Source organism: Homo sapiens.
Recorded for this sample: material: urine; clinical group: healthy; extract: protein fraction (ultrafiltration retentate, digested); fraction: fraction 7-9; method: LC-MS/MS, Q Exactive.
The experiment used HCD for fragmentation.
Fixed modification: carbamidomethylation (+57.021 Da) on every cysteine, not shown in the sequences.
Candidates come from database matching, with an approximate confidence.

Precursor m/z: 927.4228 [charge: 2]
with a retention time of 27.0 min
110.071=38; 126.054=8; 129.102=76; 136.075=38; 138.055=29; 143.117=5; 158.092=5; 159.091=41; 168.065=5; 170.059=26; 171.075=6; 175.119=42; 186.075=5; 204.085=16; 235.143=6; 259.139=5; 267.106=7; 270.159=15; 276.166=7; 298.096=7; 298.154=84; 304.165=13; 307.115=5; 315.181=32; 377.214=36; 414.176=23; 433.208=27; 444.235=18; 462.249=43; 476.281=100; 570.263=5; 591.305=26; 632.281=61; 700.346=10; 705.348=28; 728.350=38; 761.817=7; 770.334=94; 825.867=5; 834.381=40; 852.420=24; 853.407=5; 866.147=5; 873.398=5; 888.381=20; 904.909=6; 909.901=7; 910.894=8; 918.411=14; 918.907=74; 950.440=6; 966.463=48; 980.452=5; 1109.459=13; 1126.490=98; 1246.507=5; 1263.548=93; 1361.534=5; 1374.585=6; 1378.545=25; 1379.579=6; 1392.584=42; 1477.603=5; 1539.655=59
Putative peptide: WKFEHCNFNDVTTR, 0.99
PTMs: only the fixed ones | Chemical formula: C82H116N24O24S | Monoisotopic mass: 1852.8315 Da | Mass error: -0.2 ppm | Explained intensity: 68% | Backbone bonds with an ion: 12 of 13 | Source protein: CD59 glycoprotein (CD59, P13987) | Residues: 65-78 | Protein's organism: Homo sapiens | Neutral mass: 1852.831 Da | Order taken from the database: E4-H5
Peak labels: 175.119 -> y1 | 276.166 -> y2 | 377.214 -> y3 | 476.281 -> y4 | 591.305 -> y5 | 705.348 -> y6 | 852.420 -> y7 | 966.463 -> y8 | 1126.490 -> y9 | 1392.584 -> y11 | 1539.655 -> y12 | 770.334 -> y12(2+) | 834.381 -> y13(2+) | 315.181 -> b2 | 462.249 -> b3 | 728.350 -> b5 | 888.381 -> b6 | 158.092 -> y1-NH3 | 259.139 -> y2-NH3 | 1109.459 -> y9-NH3 | 1374.585 -> y11-H2O | 761.817 -> y12-NH3(2+) | 825.867 -> y13-NH3(2+) | 298.154 -> b2-NH3 | 444.235 -> b3-H2O | 1246.507 -> b9-NH3 | 1361.534 -> b10-NH3 | 918.411 -> prec-H2O(2+) | 918.907 -> prec-NH3(2+) | 267.106 -> EH internal | 298.096 -> HC internal | 414.176 -> FEH internal | 110.071 -> imm. H | 159.091 -> imm. W